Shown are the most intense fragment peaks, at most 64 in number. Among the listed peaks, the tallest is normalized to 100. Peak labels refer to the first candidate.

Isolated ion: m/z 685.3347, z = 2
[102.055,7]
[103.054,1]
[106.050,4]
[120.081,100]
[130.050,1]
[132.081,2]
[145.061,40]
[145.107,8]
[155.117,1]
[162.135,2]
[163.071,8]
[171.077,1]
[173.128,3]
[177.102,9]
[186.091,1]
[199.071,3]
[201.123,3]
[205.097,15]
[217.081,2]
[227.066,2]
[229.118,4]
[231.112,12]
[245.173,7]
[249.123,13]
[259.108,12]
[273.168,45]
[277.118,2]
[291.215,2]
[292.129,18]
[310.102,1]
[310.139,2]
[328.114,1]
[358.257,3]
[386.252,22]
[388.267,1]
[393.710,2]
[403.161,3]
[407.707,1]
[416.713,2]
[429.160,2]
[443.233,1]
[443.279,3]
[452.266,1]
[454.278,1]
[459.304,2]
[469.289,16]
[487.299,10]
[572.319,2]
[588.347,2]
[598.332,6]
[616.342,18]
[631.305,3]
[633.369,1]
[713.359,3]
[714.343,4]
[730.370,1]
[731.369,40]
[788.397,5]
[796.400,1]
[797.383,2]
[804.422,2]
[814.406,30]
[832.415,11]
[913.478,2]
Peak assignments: imm E 102.06, y1+ 106.05, imm F 120.08, y2-H2O+ 145.06, y2+ 163.07, internal TV-CO 173.13, internal FG-CO 177.10, internal DT-H2O 199.07, internal TV 201.12, internal FG 205.10, internal DT 217.08, internal VE 229.12, a1+ 245.17, internal EF-CO 249.12, internal EF-H2O 259.11, b1+ 273.17, internal EF 277.12, y3-H2O+ 292.13, y3+ 310.14, a2+ 358.26, b2+ 386.25, a3+ 459.30, b3-H2O+ 469.29, b3+ 487.30, a4+ 588.35, b4-H2O+ 598.33, b4+ 616.34, b5-H2O+ 713.36, b5-NH3+ 714.34, b5+ 731.37, a6+ 804.42, b6-H2O+ 814.41, b6+ 832.42, b7-H2O+ 913.48
Best candidate: [iTRAQ4plex]-QITEDTVEFGS (confident, 99%)
Share of listed intensity explained: 87%
Cleavages seen: 9 of 10
Protein: ATP-binding cassette sub-family D member 3 (ABCD3, P28288)
Position in protein: 649-659
Neutral mass: 1368.655 Da

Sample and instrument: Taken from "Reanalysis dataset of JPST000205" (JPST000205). Organism(s): Homo sapiens. The sample: strain: HCT116; material: cells; health: colorectal cancer; itraq mix: metastatic clone (116, 117) vs non-metastatic parent clone (114, 115). The digestion used trypsin. Spectra from LTQ Orbitrap Velos.